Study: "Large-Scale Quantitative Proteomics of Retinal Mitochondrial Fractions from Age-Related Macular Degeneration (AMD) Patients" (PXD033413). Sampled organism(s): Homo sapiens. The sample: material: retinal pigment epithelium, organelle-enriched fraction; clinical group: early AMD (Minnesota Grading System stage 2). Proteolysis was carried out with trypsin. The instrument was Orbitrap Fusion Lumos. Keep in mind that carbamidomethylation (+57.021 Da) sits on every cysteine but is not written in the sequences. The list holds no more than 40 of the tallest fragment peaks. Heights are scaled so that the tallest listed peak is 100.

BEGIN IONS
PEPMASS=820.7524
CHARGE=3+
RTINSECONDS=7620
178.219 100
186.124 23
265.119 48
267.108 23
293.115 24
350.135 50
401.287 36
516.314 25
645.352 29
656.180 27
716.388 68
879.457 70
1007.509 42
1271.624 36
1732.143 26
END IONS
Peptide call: YEGLMGKPSILTYQYAEDLIR 90%
Modifications: none
Calculated mass: 2459.2406 Da
Precursor error: -2.1 ppm
Intensity explained: 72%
Organism: Homo sapiens
Observed mass: 2459.235 Da
Interpreted peaks: internal GK 186.12 | a2 265.12 | b2 293.12 | b3 350.14 | y3 401.29 | y4 516.31 | y5 645.35 | y6 716.39 | y7 879.46 | y8 1007.51 | y10 1271.62